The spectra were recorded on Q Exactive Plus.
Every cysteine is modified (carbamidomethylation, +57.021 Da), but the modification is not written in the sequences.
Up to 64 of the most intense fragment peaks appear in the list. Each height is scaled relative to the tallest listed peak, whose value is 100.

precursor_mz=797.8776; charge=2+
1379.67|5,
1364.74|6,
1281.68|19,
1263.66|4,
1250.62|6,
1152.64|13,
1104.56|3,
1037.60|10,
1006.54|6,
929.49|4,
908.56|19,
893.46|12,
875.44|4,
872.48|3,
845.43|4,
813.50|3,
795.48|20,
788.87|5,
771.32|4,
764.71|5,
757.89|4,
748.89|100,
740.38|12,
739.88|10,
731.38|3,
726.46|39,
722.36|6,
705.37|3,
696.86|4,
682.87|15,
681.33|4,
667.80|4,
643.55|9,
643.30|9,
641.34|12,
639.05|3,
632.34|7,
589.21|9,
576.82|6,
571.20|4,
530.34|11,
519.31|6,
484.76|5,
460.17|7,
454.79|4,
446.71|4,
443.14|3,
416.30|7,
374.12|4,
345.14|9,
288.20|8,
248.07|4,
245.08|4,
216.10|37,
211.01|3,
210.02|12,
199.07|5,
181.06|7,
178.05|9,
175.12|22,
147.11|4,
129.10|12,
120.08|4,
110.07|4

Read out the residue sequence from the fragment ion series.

Given a precursor m/z of 797.8776 and a charge of 2+, the neutral mass equals 1593.741 Da.

y fragments, read from the C-terminus, starting with one water and one proton (19.018):
y1 175.12: +156.10 = R
y2 288.20: +113.08 = L/I
y3 416.30: +128.10 = K
y4 530.34: +114.04 = N
y6 726.46: +196.12 = a gap consistent with P + V
y7 893.46: +167.00 = S(+79.97)
y8 1006.54: +113.08 = L/I
y10 1250.62: +244.08 = a gap consistent with D + E, or M(+15.99) + P
Intact peptide (MH+) less the final y ion: 344.13 = a gap, left open

b series, reading in from the N-terminus, initial value a proton (1.007):
b2 216.10: +215.09 = a gap consistent with N + T, or Q + S
b3 345.14: +129.04 = E
b4 460.17: +115.03 = D
b5 589.21: +129.04 = E

Result: [215.09 Da]EDELS(ph)[196.12 Da]NKLR, incomplete where a mass is shown. Leu and Ile weigh the same, so both are written L.

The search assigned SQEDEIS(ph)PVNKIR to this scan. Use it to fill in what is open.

215.09 Da is SQ, whose residues add up to 215.091.
196.12 Da is PV, whose residues add up to 196.121.
Total: 1593.740 Da calculated, 1593.741 Da from the precursor.

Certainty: almost certain
Peak labels:
y_1	175.12
b_2-NH3	199.07
b_2	216.10
ED internal	245.08
y_2	288.20
b_3	345.14
EDE internal	374.12
y_3	416.30
y_8-H3PO4^2	454.79
b_4	460.17
y_9-H3PO4^2	519.31
y_4	530.34
y_10-H3PO4^2	576.82
b_5	589.21
y_11-H3PO4^2	641.34
y_11-H2O^2	681.33
y_12-H3PO4^2	705.37
y_6	726.46
p-H3PO4^2	748.89
b_7-H3PO4	771.32
p-H2O^2	788.87
y_7-H3PO4	795.48
y_7-H2O	875.44
y_7	893.46
y_8-H3PO4	908.56
y_8	1006.54
y_9-H3PO4	1037.60
y_10-H3PO4	1152.64
y_10	1250.62
y_11-H3PO4	1281.68